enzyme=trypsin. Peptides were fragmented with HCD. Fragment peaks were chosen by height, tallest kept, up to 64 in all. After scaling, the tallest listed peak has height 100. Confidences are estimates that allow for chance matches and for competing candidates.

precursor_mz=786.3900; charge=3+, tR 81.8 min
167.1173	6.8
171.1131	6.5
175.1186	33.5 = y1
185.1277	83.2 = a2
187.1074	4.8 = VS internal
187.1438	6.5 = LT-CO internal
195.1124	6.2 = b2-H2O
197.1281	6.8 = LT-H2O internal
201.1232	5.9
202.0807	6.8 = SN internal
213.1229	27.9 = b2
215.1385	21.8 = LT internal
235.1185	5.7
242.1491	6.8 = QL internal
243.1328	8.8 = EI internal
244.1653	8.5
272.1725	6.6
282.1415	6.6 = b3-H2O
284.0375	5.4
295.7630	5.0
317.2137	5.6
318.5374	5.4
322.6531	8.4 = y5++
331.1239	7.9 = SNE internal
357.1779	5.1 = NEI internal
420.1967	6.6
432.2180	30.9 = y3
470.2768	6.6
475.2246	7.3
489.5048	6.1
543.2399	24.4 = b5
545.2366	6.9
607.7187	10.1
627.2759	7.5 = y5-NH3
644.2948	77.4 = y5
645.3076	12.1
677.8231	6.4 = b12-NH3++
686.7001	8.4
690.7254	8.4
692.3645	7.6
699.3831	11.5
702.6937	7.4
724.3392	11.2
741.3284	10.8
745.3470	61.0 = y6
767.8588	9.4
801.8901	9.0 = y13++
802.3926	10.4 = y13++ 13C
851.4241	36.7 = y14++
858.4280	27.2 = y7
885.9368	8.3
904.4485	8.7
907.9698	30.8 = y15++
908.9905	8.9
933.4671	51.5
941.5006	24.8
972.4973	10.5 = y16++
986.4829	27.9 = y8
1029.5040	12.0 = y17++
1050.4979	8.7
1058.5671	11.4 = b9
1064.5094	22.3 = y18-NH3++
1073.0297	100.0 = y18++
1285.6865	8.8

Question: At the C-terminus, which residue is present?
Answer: R (arginine).

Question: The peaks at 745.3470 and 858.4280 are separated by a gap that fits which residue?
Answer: gap=113.0810; residue=leucine or isoleucine (L/I); residue mass=113.0841

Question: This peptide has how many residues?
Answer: Peptide length = 20 residues.

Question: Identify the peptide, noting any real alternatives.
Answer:
1) (ac)-AVSNEIVRFPTDQLTPDQER (fairly confident)

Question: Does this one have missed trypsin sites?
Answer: Yes, 1: after R8.

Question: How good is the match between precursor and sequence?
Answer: The error is -7.5 ppm relative to the theoretical m/z of 786.3959.

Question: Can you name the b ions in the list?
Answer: b2, b5 and b9.